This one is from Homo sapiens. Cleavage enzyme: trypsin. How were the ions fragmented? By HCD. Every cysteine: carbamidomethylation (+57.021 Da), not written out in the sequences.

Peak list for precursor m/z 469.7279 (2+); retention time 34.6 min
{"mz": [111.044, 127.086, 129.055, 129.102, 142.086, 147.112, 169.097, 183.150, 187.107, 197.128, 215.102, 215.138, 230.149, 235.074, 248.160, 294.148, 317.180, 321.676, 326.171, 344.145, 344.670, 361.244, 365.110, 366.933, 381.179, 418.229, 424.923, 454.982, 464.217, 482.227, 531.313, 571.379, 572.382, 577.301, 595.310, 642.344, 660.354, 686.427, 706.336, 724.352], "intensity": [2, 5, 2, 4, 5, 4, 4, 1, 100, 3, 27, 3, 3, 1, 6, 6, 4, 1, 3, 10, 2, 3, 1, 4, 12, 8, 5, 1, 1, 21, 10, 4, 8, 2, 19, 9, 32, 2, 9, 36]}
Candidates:
1. DVELTSM[Oxidation]K (near certain, 99%)
PTMs: oxidation on M7; Formula: C38H67N9O16S; Theoretical neutral mass: 937.4426 Da; Error: -1.5 ppm; Matched intensity: 82%; Protein match: E3 ubiquitin-protein ligase CCNB1IP1 (CCNB1IP1, Q9NPC3); Protein positions: 133-140; Protein's organism: Homo sapiens; Precursor neutral mass: 937.441 Da; Order not fixed by the main ion series: D1-V2
Peaks accounted for: y1-H2O at 129.10, y1 at 147.11, a2 at 187.11, internal LT-H2O at 197.13, b2 at 215.10, internal LT at 215.14, y2-CH4SO at 230.15, internal SM[Oxidation] at 235.07, y2 at 294.15, y3-CH4SO at 317.18, b3 at 344.15, y3 at 381.18, y4-CH4SO at 418.23, y4-H2O at 464.22, y4 at 482.23, y5-CH4SO at 531.31, y5-H2O at 577.30, y5 at 595.31, y6-CH4SO at 660.35, y6-H2O at 706.34, y6 at 724.35